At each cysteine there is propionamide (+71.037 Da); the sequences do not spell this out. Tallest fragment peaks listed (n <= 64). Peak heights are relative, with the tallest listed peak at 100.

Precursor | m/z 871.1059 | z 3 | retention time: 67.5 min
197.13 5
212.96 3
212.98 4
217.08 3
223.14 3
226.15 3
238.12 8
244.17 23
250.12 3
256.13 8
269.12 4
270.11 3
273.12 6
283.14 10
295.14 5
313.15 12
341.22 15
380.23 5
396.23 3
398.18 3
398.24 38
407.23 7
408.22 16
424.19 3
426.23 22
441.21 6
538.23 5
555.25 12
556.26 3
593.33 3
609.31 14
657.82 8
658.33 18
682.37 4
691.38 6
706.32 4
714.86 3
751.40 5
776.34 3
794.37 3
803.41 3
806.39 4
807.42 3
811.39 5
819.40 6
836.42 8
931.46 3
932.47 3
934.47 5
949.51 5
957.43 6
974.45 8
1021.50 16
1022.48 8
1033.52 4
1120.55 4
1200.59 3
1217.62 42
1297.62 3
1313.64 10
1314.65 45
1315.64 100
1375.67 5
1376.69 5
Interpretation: SANPANPAILSEASAPVSQDGNLYPK [99%]
Monoisotopic mass: 2610.2926 Da; Precursor mass error: +1.3 ppm; Intensity explained: 35%; Bonds covered: 12 of 25; From protein: Syndecan binding protein (SDCBP, A0AAA9SP21); Residues: 85-110; Species: Bos taurus; Measured neutral mass: 2610.296 Da; Order not shown by the fragments: S1-N3, P4-A5, P7-I9, S11-A15, Q19-D20, G21-L23, P25-K26
Peak labels:
226.15,y(2)-H2O
238.12,int SAP-H2O
244.17,y(2)
256.13,int SAP
273.12,b(3)
283.14,int ANP
396.23,int NPAI
407.23,y(3)
424.19,b(5)-NH3
441.21,b(5)
538.23,b(6)-NH3
555.25,b(6)
609.31,y(11)^2
691.38,y(6)
706.32,b(8)-NH3
714.86,y(14)-H2O^2
819.40,b(9)-NH3
836.42,b(9)
934.47,y(8)
949.51,b(10)
1021.50,y(9)
1120.55,y(10)
1200.59,y(11)-NH3
1217.62,y(11)
1376.69,b(15)-H2O

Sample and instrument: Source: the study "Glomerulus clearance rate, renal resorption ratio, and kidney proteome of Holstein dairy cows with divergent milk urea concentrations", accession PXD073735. The origin of the sample is Bos taurus. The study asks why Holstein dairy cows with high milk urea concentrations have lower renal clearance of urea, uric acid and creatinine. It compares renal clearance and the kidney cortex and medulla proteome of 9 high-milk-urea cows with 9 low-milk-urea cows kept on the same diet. Recorded for this sample: strain: German Holstein; material: kidney cortex and medulla; medium: total mixed ration, 15% crude protein. Proteins were digested with trypsin. The peptides were measured on Q Exactive HF.